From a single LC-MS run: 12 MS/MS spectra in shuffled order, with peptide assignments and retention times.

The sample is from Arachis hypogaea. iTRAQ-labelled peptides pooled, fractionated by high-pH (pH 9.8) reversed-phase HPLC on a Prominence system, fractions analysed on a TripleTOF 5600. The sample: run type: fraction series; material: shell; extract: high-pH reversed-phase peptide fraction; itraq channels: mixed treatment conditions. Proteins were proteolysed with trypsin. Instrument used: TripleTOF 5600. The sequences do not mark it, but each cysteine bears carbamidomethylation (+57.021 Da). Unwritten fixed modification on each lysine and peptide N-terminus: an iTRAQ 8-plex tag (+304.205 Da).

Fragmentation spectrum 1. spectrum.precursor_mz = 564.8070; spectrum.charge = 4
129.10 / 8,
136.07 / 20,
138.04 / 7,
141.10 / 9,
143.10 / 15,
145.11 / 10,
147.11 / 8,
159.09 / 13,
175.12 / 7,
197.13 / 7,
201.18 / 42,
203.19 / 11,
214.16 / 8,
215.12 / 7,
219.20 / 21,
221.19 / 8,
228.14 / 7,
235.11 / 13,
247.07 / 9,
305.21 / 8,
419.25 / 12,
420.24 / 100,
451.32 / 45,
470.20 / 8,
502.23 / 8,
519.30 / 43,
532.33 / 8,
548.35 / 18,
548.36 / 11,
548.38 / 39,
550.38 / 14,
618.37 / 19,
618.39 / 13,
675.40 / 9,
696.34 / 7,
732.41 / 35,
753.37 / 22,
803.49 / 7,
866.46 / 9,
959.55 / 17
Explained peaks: b1 (420.24), y1 (451.32), b2 (519.30), b5 (732.41), b3 (618.37), b7 (959.55), y2 (548.36), b4 (675.40), int. MD (247.07), intact tag (305.21)
Top candidate: DVVGGVQIMDFDQPK
Confidence: very high
Not ruled out: -
Recorded at 32.2 min

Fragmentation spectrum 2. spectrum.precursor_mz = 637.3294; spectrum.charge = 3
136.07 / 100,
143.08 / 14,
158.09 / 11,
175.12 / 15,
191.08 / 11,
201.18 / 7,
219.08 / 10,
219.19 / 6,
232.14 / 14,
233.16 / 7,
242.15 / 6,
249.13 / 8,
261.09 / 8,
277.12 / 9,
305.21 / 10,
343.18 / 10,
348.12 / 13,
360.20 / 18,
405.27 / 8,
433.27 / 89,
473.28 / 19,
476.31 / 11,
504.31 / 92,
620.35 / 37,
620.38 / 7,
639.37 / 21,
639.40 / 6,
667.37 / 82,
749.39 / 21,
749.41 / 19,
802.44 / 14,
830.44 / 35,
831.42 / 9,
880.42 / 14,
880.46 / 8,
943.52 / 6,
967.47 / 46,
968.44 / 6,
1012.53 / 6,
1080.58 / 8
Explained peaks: Y immonium (136.07), b2 (504.31), b1 (433.27), b3 (667.37), y8 (967.47), y5 (620.35), b4 (830.44), a3 (639.37), y6 (749.39), y4 (473.28), y3 (360.20), y1 (175.12), y2 (232.14), a4 (802.44), y7 (880.42), int. SME (348.12), a2 (476.31), y1-NH3 (158.09), int. SM-CO (191.08), intact tag (305.21), int. SM (219.08), y3-NH3 (343.18), int. EF (277.12), int. EF-CO (249.13), int. ME (261.09), a1 (405.27), int. LQ (242.15), b5 (943.52), b6-H2O (1012.53)
Top candidate: QAYYLSMEFLQGR
Confidence: very high
Not ruled out: -
Recorded at 45.9 min

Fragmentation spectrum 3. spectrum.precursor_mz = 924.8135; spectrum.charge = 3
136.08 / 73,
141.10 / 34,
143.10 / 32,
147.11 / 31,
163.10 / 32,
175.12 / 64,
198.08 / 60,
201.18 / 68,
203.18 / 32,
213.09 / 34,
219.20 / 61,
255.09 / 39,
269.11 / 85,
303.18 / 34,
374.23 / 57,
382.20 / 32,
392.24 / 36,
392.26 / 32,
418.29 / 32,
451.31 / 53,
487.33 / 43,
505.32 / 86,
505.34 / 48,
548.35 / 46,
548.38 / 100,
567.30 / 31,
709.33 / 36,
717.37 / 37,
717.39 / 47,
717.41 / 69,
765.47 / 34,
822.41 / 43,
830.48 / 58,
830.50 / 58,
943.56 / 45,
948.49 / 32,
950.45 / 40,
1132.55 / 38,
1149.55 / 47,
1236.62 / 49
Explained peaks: b2 (505.32), Y immonium (136.08), b4 (717.41), y1 (175.12), b5 (830.50), y11 (1236.62), y10 (1149.55), b6 (943.56), y7 (822.41), y8 (950.45), y10-NH3 (1132.55), b1 (392.24), y6 (709.33), y3 (303.18)
Top candidate: SIPDILSQYSQSAQQLYNEGAR
Confidence: high
Not ruled out: -
Recorded at 52.5 min

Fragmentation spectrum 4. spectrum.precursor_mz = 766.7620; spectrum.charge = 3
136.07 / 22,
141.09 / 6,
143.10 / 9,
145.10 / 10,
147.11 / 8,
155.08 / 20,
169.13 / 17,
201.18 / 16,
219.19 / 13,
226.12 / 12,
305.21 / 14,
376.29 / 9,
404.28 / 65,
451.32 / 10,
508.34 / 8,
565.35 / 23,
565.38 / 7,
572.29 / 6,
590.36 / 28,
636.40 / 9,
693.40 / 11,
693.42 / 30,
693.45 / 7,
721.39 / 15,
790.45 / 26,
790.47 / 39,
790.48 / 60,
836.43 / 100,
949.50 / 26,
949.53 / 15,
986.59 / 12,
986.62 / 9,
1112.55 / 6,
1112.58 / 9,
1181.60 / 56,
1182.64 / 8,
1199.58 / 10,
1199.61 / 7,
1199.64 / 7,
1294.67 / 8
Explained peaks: b4 (836.43), b1 (404.28), b7-H2O (1181.60), y6 (790.47), y5 (693.42), b2 (590.36), y3 (565.35), Y immonium (136.07), int. PG (155.08), b3 (721.39), b5 (949.53), y8 (986.59), int. PGA (226.12), a3 (693.40), y1 (451.32), a1 (376.29), y4 (636.40), b6 (1112.58), y2 (508.34), b8-H2O (1294.67), b7 (1199.61)
Top candidate: VWMDLYSIPVPGAGGK
Confidence: very high
Not ruled out: -
Recorded at 50.7 min

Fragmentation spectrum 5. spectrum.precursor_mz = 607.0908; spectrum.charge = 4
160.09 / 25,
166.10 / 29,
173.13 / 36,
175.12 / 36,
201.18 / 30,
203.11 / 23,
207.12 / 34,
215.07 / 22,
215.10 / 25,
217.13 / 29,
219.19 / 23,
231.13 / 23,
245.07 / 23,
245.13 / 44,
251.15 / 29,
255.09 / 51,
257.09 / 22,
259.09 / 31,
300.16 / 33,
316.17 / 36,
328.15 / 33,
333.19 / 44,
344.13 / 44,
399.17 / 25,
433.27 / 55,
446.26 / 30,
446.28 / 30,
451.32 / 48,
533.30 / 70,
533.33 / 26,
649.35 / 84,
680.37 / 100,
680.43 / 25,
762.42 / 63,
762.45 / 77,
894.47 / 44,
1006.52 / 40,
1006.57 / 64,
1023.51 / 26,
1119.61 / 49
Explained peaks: y6 (680.37), b3 (649.35), y5 (533.30), b4 (762.42), b1 (433.27), y8 (894.47), y3 (333.19), y1 (175.12), y3-NH3 (316.17), int. AVE (300.16), y9 (1023.51)
Top candidate: QTDLPFLLAVEDVFSITGR
Confidence: high
Not ruled out: -
Recorded at 63.9 min

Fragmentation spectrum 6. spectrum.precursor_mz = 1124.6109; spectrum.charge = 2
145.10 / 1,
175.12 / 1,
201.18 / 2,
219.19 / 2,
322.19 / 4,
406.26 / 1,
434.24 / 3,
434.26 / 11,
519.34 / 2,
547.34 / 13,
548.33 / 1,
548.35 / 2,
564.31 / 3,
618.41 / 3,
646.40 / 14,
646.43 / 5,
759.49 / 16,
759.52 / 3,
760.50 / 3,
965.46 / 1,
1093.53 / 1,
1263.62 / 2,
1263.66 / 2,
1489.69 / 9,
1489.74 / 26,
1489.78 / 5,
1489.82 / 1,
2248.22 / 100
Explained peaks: precursor (2248.22), y13 (1489.74), b4 (759.49), b3 (646.40), b2 (547.34), b1 (434.26), y2 (322.19), y4 (564.31), a3 (618.41), y11 (1263.62), a2 (519.34), a1 (406.26), y8 (965.46), y9 (1093.53), y1 (175.12)
Top candidate: ELVLPEGIQSGQEIEFR
Confidence: very high
Not ruled out: -
Recorded at 35.5 min

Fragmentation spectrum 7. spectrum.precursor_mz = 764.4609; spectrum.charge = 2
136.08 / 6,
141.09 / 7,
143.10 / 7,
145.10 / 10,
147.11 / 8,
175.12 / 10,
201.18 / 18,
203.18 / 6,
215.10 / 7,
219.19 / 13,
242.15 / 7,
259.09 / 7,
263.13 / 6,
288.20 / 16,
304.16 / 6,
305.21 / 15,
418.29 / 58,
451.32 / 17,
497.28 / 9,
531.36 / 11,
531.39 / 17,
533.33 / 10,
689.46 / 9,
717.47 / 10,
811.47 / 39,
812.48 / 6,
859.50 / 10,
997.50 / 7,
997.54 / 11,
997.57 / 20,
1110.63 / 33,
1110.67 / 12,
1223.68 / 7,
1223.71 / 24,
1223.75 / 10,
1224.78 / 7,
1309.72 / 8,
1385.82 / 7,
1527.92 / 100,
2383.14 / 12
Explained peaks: precursor (1527.92), b1 (418.29), y7 (811.47), y9 (1110.63), b2 (531.39), y2 (288.20), y8 (997.54), b3 (717.47), y1 (175.12), a3 (689.46), y4-NH3 (497.28)
Top candidate: ILWPVTPEIR
Confidence: very high
Not ruled out: -
Recorded at 36.5 min

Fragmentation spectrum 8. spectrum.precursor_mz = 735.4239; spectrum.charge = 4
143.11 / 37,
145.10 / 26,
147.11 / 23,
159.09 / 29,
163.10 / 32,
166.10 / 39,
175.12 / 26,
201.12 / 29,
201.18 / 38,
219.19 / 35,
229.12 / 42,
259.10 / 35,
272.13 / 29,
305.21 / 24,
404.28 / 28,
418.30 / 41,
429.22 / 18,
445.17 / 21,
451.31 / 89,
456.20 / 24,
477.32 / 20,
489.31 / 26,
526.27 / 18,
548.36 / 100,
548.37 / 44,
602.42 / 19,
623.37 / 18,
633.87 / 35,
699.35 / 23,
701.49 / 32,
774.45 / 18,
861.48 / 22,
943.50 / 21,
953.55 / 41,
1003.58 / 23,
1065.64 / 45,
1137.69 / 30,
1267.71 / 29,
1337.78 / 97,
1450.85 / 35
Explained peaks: b10 (1337.78), y1 (451.31), y2 (548.37), b1 (418.30), b9++ (633.87), b11 (1450.85), b4 (701.49), b8 (1137.69), int. AEA (272.13), y7 (1003.58), b14++ (861.48), b3 (602.42)
Top candidate: IALVHDIAEAIVGDITPSDGVPK
Confidence: very high
Not ruled out: -
Recorded at 62.5 min

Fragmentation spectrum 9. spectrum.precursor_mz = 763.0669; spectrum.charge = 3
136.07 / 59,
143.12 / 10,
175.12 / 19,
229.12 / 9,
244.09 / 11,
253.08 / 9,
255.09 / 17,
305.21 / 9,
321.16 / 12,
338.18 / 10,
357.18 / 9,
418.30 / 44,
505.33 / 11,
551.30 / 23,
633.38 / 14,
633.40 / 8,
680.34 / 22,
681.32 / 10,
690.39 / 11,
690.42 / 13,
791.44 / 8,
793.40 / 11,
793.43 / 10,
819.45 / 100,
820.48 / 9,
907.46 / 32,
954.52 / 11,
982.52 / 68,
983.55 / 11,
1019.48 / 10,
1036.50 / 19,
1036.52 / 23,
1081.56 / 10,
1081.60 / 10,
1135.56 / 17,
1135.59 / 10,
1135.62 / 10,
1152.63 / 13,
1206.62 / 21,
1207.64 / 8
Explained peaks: b5 (819.45), b6 (982.52), Y immonium (136.07), b1 (418.30), y7 (907.46), y4 (551.30), y5 (680.34), y10 (1206.62), y8 (1036.50), y1 (175.12), y9 (1135.56), b3 (633.38), b8 (1152.63), b4 (690.42), y2-NH3 (321.16), a6 (954.52), int. EN (244.09), b2 (505.33), y6 (793.43), y2 (338.18), y8-NH3 (1019.48), b7 (1081.60), b8-NH3 (1135.59), int. ENL (357.18)
Top candidate: LSQGEYVAVENLENVYR
Confidence: very high
Not ruled out: -
Recorded at 43.6 min

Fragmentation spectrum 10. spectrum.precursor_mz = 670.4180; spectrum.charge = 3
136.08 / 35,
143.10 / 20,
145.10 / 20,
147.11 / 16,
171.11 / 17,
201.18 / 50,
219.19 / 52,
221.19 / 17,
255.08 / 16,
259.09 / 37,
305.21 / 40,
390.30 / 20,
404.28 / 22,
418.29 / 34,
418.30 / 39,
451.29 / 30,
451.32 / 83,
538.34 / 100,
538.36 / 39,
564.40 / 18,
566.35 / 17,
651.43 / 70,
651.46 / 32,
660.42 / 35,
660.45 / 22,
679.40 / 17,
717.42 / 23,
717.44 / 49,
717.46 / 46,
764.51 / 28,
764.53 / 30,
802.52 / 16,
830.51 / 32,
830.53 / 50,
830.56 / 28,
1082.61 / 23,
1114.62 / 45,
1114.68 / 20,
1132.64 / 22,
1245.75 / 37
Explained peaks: y2 (538.34), y1 (451.32), y3 (651.43), b5 (830.53), b4 (717.44), intact tag (305.21), b1 (418.30), b9 (1245.75), b3 (660.42), y4 (764.53), b8 (1132.64), a1 (390.30)
Top candidate: LLEGLQSSLIISK
Confidence: very high
Not ruled out: -
Recorded at 49.5 min

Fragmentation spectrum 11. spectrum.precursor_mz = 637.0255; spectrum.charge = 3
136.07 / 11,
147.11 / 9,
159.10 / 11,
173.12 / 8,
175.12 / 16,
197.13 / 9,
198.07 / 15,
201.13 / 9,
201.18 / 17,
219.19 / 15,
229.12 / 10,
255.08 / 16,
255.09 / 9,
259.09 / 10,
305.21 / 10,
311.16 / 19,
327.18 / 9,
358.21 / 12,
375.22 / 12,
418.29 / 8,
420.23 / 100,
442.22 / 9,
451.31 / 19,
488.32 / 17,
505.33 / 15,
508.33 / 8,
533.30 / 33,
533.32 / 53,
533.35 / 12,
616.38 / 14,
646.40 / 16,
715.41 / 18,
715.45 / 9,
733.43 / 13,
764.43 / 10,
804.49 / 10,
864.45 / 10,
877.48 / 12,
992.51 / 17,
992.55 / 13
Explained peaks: b1 (420.23), b2 (533.32), y4 (488.32), y8 (992.51), y1 (175.12), b3 (646.40), a2 (505.33), y5 (616.38), b4 (733.43), y7 (877.48), intact tag (305.21)
Top candidate: DLISAIDNFQLSLR
Confidence: very high
Not ruled out: -
Recorded at 55.6 min

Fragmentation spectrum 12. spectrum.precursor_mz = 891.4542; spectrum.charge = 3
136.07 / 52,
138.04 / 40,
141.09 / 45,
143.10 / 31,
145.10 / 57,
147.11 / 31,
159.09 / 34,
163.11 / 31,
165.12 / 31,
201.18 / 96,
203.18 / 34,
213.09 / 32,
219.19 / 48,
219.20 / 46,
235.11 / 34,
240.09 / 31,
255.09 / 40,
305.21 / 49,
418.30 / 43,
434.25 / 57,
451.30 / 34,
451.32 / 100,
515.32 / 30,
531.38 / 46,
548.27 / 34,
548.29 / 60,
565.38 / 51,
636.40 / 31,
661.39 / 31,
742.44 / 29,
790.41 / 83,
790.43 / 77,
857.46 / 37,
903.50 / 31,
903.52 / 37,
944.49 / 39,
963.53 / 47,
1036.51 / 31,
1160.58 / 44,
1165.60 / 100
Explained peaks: b7 (1165.60), y1 (451.32), b4 (790.43), b2 (548.29), b1 (434.25), y7 (1160.58), y4 (857.46), b3 (661.39), b5 (903.50), y3 (742.44)
Top candidate: ENLEIFDFSLTSDDYQK
Confidence: very high
Not ruled out: -
Recorded at 47.2 min